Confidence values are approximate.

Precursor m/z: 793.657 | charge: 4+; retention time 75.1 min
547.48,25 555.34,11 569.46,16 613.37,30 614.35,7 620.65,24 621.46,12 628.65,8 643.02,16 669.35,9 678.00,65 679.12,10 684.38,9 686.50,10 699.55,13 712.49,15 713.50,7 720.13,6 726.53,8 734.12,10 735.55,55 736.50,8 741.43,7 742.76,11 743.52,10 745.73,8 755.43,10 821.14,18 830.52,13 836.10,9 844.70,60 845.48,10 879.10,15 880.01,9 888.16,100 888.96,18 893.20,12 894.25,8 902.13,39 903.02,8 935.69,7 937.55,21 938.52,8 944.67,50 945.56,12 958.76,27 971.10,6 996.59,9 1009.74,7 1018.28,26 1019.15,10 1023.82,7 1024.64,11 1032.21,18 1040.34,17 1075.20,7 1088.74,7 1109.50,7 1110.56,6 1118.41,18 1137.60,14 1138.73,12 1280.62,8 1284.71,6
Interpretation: [Formyl]-LLSQNQPSQIFLSMSDNFRPVQPLNNR (confidence 0.40) / LLS[Formyl]QNQPSQIFLSMSDNFRPVQPLNNR (confidence 0.20) / LLSQNQPS[Formyl]QIFLSMSDNFRPVQPLNNR (confidence 0.20) / something else (confidence 0.20)
Annotated peaks, assuming the first:
547.48,25(y9++) 555.34,11(unassigned) 569.46,16(unassigned) 613.37,30(y5) 614.35,7(y5 iso1) 620.65,24(unassigned) 621.46,12(unassigned) 628.65,8(unassigned) 643.02,16(unassigned) 669.35,9(unassigned) 678.00,65(y11++) 679.12,10(unassigned) 684.38,9(unassigned) 686.50,10(unassigned) 699.55,13(unassigned) 712.49,15(b6) 713.50,7(b6 iso1) 720.13,6(unassigned) 726.53,8(unassigned) 734.12,10(b13-H2O++) 735.55,55(y12++) 736.50,8(unassigned) 741.43,7(y6) 742.76,11(unassigned) 743.52,10(unassigned) 745.73,8(unassigned) 755.43,10(unassigned) 821.14,18(unassigned) 830.52,13(unassigned) 836.10,9(unassigned) 844.70,60(y14++) 845.48,10(unassigned) 879.10,15(unassigned) 880.01,9(unassigned) 888.16,100(y15++) 888.96,18(unassigned) 893.20,12(unassigned) 894.25,8(unassigned) 902.13,39(unassigned) 903.02,8(unassigned) 935.69,7(y16-H2O++) 937.55,21(y8) 938.52,8(y8 iso1) 944.67,50(y16++) 945.56,12(unassigned) 958.76,27(unassigned) 971.10,6(unassigned) 996.59,9(unassigned) 1009.74,7(unassigned) 1018.28,26(y17++) 1019.15,10(unassigned) 1023.82,7(unassigned) 1024.64,11(b9) 1032.21,18(unassigned) 1040.34,17(b18++) 1075.20,7(unassigned) 1088.74,7(unassigned) 1109.50,7(unassigned) 1110.56,6(unassigned) 1118.41,18(b19++) 1137.60,14(b10) 1138.73,12(unassigned) 1280.62,8(unassigned) 1284.71,6(b11)

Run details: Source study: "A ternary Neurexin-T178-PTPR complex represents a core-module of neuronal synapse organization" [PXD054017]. Species listed for the study: Mus musculus and Rattus norvegicus. Sample details: material: brain membrane fraction; treatment: affinity purification with anti-NRX1-3; method: Orbitrap Elite, CID top10. The proteins were cleaved with trypsin. Dissociation method: CID. Fragment masses are of low resolution, good to about 0.5 m/z.